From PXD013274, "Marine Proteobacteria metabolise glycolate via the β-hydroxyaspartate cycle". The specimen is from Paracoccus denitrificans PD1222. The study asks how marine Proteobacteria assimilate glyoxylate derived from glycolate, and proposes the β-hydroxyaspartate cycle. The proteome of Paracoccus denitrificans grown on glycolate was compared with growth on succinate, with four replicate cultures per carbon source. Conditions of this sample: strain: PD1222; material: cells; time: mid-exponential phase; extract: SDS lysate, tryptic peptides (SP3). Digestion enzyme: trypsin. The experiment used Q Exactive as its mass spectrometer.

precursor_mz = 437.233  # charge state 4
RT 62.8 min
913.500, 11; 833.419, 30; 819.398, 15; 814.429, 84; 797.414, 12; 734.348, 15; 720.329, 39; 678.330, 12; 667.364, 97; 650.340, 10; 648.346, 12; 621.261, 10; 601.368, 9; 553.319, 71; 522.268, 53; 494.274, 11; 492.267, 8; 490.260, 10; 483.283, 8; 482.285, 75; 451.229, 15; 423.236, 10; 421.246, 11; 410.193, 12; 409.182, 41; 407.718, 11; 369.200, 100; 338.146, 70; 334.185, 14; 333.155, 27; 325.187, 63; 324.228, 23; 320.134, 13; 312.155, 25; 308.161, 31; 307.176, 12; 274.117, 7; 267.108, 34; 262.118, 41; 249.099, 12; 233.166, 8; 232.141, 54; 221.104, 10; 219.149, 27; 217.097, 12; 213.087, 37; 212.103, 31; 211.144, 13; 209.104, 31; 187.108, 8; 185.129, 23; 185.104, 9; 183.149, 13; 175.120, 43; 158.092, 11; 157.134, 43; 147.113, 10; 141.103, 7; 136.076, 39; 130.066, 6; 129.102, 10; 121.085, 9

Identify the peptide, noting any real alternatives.
LAEHAPDVVFNALHGR
P(correct): 99%

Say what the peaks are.
y1 +R (175.120), y2 +G (232.141), y3 +H (369.200), y3 2+ (185.104), y4 +L (482.285), y5 +A (553.319), y6 +N (667.364), y6 2+ (334.185), y7 +F (814.429), y7 2+ (407.718), y8 +V (913.500), y12 2+ (648.346), b2 +LA (185.129), b4 +EH (451.229), b5 +A (522.268), b7 +PD (734.348), b8 +V (833.419), y1-NH3 (158.092), y6-NH3 (650.340), y7-NH3 (797.414), a2 (157.134), a4 (423.236), a5 (494.274), internal-HA (209.104), internal-PD (213.087), internal-EH-H2O (249.099), internal-FN (262.118), internal-EH (267.108), internal-PDV (312.155), internal-AEH-H2O (320.134), internal-FNA (333.155), internal-AEH (338.146), internal-AEHA (409.182)

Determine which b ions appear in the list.
b2, b4, b5, b7 and b8.